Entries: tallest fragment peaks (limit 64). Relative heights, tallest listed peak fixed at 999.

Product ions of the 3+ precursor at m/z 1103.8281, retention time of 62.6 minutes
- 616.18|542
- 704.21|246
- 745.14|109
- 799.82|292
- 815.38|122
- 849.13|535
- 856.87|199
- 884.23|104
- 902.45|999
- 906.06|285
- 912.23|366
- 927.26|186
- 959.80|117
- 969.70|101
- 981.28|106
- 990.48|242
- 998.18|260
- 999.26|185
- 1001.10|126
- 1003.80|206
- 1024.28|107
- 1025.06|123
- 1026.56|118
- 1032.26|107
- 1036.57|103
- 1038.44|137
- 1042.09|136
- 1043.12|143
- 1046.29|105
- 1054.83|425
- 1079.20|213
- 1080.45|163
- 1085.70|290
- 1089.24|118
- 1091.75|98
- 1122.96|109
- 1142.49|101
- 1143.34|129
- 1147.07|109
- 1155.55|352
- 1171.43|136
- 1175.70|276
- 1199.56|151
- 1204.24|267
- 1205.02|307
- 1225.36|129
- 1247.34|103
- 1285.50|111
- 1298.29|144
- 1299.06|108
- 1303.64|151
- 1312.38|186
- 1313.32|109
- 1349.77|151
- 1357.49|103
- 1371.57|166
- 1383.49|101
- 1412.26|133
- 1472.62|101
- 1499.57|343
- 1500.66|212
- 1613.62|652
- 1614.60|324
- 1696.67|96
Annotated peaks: b8 at 902.45, b15 at 1613.62, y5 at 616.18, y15 2+ at 849.13, y7 at 912.23, y22-H3PO4 2+ or y21 2+ at 1155.55, b14 at 1499.57, b15 M+1 at 1614.60, y15-H3PO4 2+ at 799.82, y16 2+ at 906.06, b6 at 704.21, b19-H2O 2+ at 990.48, b14 M+1 at 1500.66, y16-H3PO4 2+ at 856.87, y8-H3PO4 at 927.26, y11 at 1312.38, b13 at 1371.57, b23 2+ at 1199.56, y24 2+ at 1303.64, b20 2+ at 1043.12, b10-H2O at 1038.44, b11 at 1171.43, y10 at 1225.36, y18 2+ at 1026.56, y12-H3PO4 at 1285.50, y6 at 745.14, y11 M+1 at 1313.32, b9-H2O at 981.28, b8-H2O at 884.23, y17 2+ at 969.70, y12 at 1383.49, y15 at 1696.67
Proposed sequence: (+229.16)-GDGGSTPTPGDSLQNPDTASEALS(+79.97)EPESQR, firm
Elemental formula: C128[13C]4H211N37[15N]O59P; Precursor error: +3.1 ppm; Backbone bonds with an ion: 13 of 29; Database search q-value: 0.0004; Protein's organism: Mus musculus; Observed mass: 3308.462 Da

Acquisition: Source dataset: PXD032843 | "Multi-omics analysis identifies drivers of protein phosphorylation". Derived from Mus musculus. Sample details: strain: Collaborative Cross strains (mixed in multiplex); material: liver; treatment: fasted 6 hours; extract: Fe-NTA phosphopeptide enrichment; multiplexed samples: male and female mice of 58 Collaborative Cross strains plus pooled reference. Digestion enzyme: trypsin. Fragmentation by CID. Expect fragment mass errors of up to 0.5 m/z.